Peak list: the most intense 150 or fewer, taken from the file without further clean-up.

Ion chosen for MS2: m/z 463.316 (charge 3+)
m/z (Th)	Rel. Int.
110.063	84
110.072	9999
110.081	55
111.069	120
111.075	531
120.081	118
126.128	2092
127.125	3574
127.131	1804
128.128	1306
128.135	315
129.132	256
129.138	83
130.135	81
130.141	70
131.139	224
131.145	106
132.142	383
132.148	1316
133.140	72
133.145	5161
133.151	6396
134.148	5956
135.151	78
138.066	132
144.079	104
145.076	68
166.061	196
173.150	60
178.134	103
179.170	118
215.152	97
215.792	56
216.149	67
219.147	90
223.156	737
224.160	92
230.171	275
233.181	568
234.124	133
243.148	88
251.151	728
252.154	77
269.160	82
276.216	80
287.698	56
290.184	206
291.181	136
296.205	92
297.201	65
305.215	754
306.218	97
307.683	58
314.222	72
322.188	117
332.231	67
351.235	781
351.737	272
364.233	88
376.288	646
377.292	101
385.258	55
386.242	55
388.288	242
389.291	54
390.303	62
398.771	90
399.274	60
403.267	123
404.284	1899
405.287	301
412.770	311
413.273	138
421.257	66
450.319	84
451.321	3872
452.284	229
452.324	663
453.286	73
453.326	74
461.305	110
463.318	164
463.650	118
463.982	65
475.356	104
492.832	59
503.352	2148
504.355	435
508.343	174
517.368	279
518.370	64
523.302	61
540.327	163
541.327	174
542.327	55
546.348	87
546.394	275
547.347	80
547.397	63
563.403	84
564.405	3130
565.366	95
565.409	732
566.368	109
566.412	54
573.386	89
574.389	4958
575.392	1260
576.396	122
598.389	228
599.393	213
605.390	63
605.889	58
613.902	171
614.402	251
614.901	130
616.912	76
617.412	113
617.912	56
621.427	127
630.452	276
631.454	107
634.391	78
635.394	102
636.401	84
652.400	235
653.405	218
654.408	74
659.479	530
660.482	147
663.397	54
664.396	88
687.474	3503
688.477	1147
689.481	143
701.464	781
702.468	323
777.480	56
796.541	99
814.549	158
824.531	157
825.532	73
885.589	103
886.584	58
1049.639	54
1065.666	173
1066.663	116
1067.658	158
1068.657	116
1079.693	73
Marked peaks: 451.321 is y1 +K[+304.2071], 564.405 is y2 +L, 701.464 is y3 +H, 351.235 is y3^2, 814.549 is y4 +L, 885.589 is y5 +A, 492.832 is y6^2 +V, 404.284 is b1 +[+304.2071]-V, 503.352 is b2 +V, 574.389 is b3 +A, 687.474 is b4 +L, 824.531 is b5 +H, 412.770 is b5^2, 796.541 is y4-18, 376.288 is a1, 475.356 is a2, 546.394 is a3, 659.479 is a4, 463.318 is p^3, 223.156 is internal LH-28, 251.151 is internal LH, 322.188 is internal ALH, 364.233 is internal LHL, 421.257 is internal VALH, 110.072 is immonium H, 305.215 is intact tag, 126.128 is reporter ion, 127.125 is reporter ion, 127.131 is reporter ion, 128.128 is reporter ion, 128.135 is reporter ion, 129.132 is reporter ion, 129.138 is reporter ion, 130.135 is reporter ion, 130.141 is reporter ion, 131.139 is reporter ion, 131.145 is reporter ion, 132.142 is reporter ion, 132.148 is reporter ion, 133.140 is reporter ion, 133.145 is reporter ion, 133.151 is reporter ion, 134.148 is reporter ion, 135.151 is reporter ion, 111.075 is immonium H iso1, 224.160 is internal LH-28 iso1, 252.154 is internal LH iso1, 306.218 is intact tag iso1, 351.737 is y3^2 iso1, 377.292 is a1 iso1, 405.287 is b1 iso1, 413.273 is b5^2 iso1, 452.324 is y1 iso1, 453.326 is y1 iso2, 463.650 is p^3 iso1, 463.982 is p^3 iso2, 504.355 is b2 iso1, 547.397 is a3 iso1, 565.409 is y2 iso1, 566.412 is y2 iso2, 575.392 is b3 iso1, 576.396 is b3 iso2, 660.482 is a4 iso1, 688.477 is b4 iso1, 689.481 is b4 iso2, 702.468 is y3 iso1, 825.532 is b5 iso1, 886.584 is y5 iso1
Sequence: [+304.2071]-VVALHLK[+304.2071]
Confidence in the match: 0.99
Molecular formula: C53[13C]14H116N12[15N]4O14
Calculated monoisotopic mass: 1386.9208 Da
Intensity explained: 88%
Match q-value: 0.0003
Protein's organism: Homo sapiens
Observed mass: 1386.926 Da

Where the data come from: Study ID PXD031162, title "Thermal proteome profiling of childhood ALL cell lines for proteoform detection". Sample species: Homo sapiens. Sample conditions: material: cells; health: childhood B cell precursor acute lymphoblastic leukemia; extract: soluble protein after heat treatment; fraction: 57. Cleaved with trypsin. Mass spectrometer Q Exactive HF, fragmentation HCD.